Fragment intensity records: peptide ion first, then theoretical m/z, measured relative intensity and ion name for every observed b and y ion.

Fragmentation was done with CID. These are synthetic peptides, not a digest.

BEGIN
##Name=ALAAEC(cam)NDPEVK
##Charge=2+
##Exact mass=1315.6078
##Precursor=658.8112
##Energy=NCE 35
m/z       I         assignment
-----------------------------
246.181   12        y2+
256.166   20        b3+
327.203   11        b4+
375.224   3         y3+
431.192   2         y7++
456.245   19        b5+
472.277   100       y4+
495.713   5         y8++
531.232   20        y9++
566.751   78        y10++
587.304   39        y5+
616.276   14        b6+
623.293   7         y11++
701.346   27        y6+
730.319   5         b7+
845.346   73        b8+
861.377   68        y7+
942.399   1         b9+
990.420   59        y8+
1061.457  48        y9+
1071.441  14        b10+
1132.494  30        y10+
1170.510  47        b11+
END

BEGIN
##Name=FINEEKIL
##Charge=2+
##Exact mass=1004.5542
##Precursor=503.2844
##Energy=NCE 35
m/z       I         assignment
-----------------------------
245.186   13        y2+
261.160   33        b2+
373.281   15        y3+
375.203   9         b3+
381.195   5         b6++
429.750   14        y7++
437.737   56        b7++
631.366   14        y5+
633.288   12        b5+
745.409   100       y6+
761.383   32        b6+
858.493   3         y7+
874.467   88        b7+
END

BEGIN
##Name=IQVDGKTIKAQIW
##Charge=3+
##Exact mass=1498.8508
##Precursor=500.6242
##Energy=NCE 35
m/z       I         assignment
-----------------------------
205.097   29        y1+
242.150   33        b2+
318.181   4         y2+
321.184   1         b6++
341.218   8         b3+
371.708   3         b7++
428.250   2         b8++
430.255   4         y7++
446.240   1         y3+
456.245   18        b4+
492.298   2         b9++
522.814   34        y9++
527.816   4         b10++
580.327   8         y10++
591.846   9         b11++
629.861   100       y11++
641.362   9         b6+
645.372   9         y5+
648.388   89        b12++
693.891   42        y12++
742.409   2         b7+
758.456   3         y6+
855.493   8         b8+
859.504   4         y7+
1054.625  18        b10+
END

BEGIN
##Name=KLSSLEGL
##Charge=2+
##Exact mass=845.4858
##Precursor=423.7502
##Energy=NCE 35
m/z       I         assignment
-----------------------------
132.102   9         y1+
189.123   56        y2+
242.186   15        b2+
318.166   21        y3+
329.218   21        b3+
358.203   6         b7++
416.250   7         b4+
431.250   4         y4+
518.282   16        y5+
529.334   40        b5+
605.314   21        y6+
658.377   100       b6+
715.398   40        b7+
END

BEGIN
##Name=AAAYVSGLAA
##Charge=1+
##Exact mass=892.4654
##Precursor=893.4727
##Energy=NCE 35
m/z       I         assignment
-----------------------------
418.230   2         y5+
476.250   4         b5+
517.298   2         y6+
563.282   3         b6+
620.304   4         b7+
680.361   2         y7+
733.388   71        b8+
751.398   2         y8+
804.425   100       b9+
END

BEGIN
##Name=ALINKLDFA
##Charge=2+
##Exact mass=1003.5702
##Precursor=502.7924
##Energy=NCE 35
m/z       I         assignment
-----------------------------
185.128   35        b2+
237.123   28        y2+
298.213   16        b3+
352.150   6         y3+
410.732   60        y7++
412.255   7         b4+
458.269   43        b8++
465.234   5         y4+
467.274   15        y8++
540.350   6         b5+
593.329   10        y5+
653.434   11        b6+
707.372   69        y6+
768.461   38        b7+
820.456   100       y7+
915.530   6         b8+
END

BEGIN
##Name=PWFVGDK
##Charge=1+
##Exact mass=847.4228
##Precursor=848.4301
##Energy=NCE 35
m/z       I         assignment
-----------------------------
262.140   2         y2+
284.139   20        b2+
319.161   7         y3+
418.230   23        y4+
431.208   58        b3+
530.276   28        b4+
565.298   55        y5+
587.298   15        b5+
702.325   100       b6+
751.377   14        y6+
END

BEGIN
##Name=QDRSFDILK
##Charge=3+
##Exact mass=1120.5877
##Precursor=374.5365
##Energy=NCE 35
m/z       I         assignment
-----------------------------
130.602   9         y2++
147.113   27        y1+
244.093   9         b2+
260.197   36        y2+
361.708   36        y6++
439.758   18        y7++
488.308   100       y4+
497.272   27        y8++
END

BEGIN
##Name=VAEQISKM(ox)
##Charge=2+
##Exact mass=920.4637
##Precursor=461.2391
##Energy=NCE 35
m/z       I         assignment
-----------------------------
166.053   55        y1+
171.113   33        b2+
294.148   24        y2+
300.155   18        b3+
311.665   8         y5++
376.186   35        y6++
378.716   3         b7++
381.180   100       y3+
411.705   10        y7++
428.214   43        b4+
494.264   49        y4+
541.298   55        b5+
622.323   39        y5+
628.330   20        b6+
751.365   57        y6+
756.425   86        b7+
822.403   16        y7+
END

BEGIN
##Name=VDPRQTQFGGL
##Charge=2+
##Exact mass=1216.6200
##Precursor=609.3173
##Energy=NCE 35
m/z       I         assignment
-----------------------------
189.123   2         y2+
215.103   2         b2+
246.145   4         y3+
393.213   16        y4+
468.257   3         b4+
486.749   8         b8++
502.270   100       y9++
515.259   12        b9++
521.272   5         y5+
543.770   17        b10++
559.783   3         y10++
596.315   2         b5+
622.320   2         y6+
697.363   3         b6+
750.378   2         y7+
825.421   19        b7+
972.490   9         b8+
1003.532  11        y9+
1029.511  1         b9+
END

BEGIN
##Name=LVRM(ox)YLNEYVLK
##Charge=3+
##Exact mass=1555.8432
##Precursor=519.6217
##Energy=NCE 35
m/z       I         assignment
-----------------------------
185.134   5         b3++
213.160   4         b2+
260.197   5         y2+
326.189   17        y5++
340.183   10        b5++
359.265   4         y3+
383.211   100       y6++
396.725   29        b6++
439.753   6         y7++
453.747   7         b7++
594.802   1         y9++
599.800   3         b9++
649.334   7         b10++
651.371   17        y5+
672.853   41        y10++
679.360   20        b5+
705.876   4         b11++
722.387   8         y11++
765.414   82        y6+
792.444   9         b6+
878.498   3         y7+
END

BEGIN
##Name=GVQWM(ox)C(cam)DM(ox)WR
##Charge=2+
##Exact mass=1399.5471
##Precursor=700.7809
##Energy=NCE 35
m/z       I         assignment
-----------------------------
285.156   12        b3+
361.198   15        y2+
465.667   6         y6++
471.235   9         b4+
508.234   10        y3+
558.707   16        y7++
618.270   18        b5+
623.261   100       y4+
672.270   11        y9++
778.301   5         b6+
783.291   42        y5+
893.328   5         b7+
930.327   38        y6+
1040.363  8         b8+
1116.406  67        y7+
1226.443  12        b9+
1244.465  3         y8+
END

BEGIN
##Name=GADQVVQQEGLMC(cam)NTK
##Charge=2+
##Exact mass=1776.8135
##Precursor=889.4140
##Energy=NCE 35
m/z       I         assignment
-----------------------------
362.203   7         y3+
372.151   4         b4+
471.220   17        b5+
522.234   71        y4+
540.744   1         y9++
570.288   34        b6+
653.275   75        y5+
654.308   15        y11++
698.347   26        b7+
703.842   2         y12++
766.359   17        y6+
767.871   6         y13++
823.380   84        y7+
825.385   29        y14++
826.405   28        b8+
860.903   11        y15++
952.423   59        y8+
955.448   45        b9+
1012.469  14        b10+
1080.481  59        y9+
1125.553  47        b11+
1208.540  100       y10+
1256.594  61        b12+
1307.608  84        y11+
1406.677  15        y12+
1416.625  18        b13+
1530.667  9         b14+
1631.715  11        b15+
END

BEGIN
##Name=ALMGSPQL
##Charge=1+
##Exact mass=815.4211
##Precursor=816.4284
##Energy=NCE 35
m/z       I         assignment
-----------------------------
357.213   100       y3+
444.245   6         y4+
460.222   6         b5+
501.267   7         y5+
557.275   2         b6+
632.307   27        y6+
685.334   18        b7+
END